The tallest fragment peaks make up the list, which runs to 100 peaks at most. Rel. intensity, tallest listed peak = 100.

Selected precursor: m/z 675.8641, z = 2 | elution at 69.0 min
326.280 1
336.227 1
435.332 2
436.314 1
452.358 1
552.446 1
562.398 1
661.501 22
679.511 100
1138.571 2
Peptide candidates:
1. LVMDSIIWAFR (low, 60%)
Fragment assignments: {"y9": 1138.571}

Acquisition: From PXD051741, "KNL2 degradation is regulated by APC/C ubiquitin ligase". Sample source (organism): Arabidopsis thaliana. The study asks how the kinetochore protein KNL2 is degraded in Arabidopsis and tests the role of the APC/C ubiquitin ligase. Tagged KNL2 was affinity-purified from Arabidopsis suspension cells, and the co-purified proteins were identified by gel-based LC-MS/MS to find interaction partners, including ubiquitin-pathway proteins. Sample details: extract: IgG bead affinity purification, in-gel tryptic digest. Protease: trypsin. Data acquired on maXis.